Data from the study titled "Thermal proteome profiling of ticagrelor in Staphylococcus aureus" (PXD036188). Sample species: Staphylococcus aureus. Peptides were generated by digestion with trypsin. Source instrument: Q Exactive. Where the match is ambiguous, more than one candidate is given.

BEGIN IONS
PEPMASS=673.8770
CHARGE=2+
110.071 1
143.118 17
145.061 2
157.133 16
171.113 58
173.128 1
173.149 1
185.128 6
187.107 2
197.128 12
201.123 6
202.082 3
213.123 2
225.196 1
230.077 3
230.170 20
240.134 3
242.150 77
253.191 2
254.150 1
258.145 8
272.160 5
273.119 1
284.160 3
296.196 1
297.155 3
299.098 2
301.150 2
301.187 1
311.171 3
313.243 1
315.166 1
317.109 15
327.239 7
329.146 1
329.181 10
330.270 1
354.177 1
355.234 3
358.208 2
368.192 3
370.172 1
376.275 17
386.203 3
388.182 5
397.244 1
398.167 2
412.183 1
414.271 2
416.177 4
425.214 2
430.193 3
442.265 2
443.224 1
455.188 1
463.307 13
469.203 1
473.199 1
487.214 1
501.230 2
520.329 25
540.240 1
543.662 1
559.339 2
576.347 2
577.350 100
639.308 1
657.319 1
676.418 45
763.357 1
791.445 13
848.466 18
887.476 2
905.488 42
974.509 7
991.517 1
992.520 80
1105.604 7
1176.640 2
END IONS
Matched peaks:
| m/z | ion |
|---|---|
| 376.275 | y1 +K[+229.1629] |
| 463.307 | y2 +S |
| 520.329 | y3 +G |
| 577.350 | y4 +G |
| 676.418 | y5 +V |
| 791.445 | y6 +D |
| 848.466 | y7 +G |
| 905.488 | y8 +G |
| 992.520 | y9 +S |
| 1105.604 | y10 +I |
| 1176.640 | y11 +A |
| 171.113 | b2 +GL |
| 242.150 | b3 +A |
| 355.234 | b4 +I |
| 442.265 | b5 +S |
| 559.339 | y4-H2O |
| 887.476 | y8-H2O |
| 974.509 | y9-H2O |
| 143.118 | a2 |
| 327.239 | a4 |
| 414.271 | a5 |
| 145.061 | internal SG |
| 157.133 | internal LA-CO |
| 173.128 | internal IS-CO |
| 185.128 | internal LA |
| 201.123 | internal IS |
| 202.082 | internal SGG |
| 230.077 | internal GGD |
| 240.134 | internal ISG-H2O |
| 254.150 | internal AIS-H2O |
| 258.145 | internal ISG |
| 272.160 | internal AIS |
| 301.150 | internal VGGS |
| 315.166 | internal ISGG |
| 317.109 | internal SGGD |
| 329.146 | internal GGDV |
| 329.181 | internal AISG |
| 230.170 | whole tag |
Plausible peptides:
#1 GLAISGGDVGGSK[+229.1629]	very strong, 99%
PTMs: a TMT 6/10/11-plex tag on K13 | Matched intensity: 88% | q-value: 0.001 | Protein match: Aerobic glycerol-3-phosphate dehydrogenase (glpD, Q99UH2) | Organism: Staphylococcus aureus | Order not shown by the fragments: G1-L2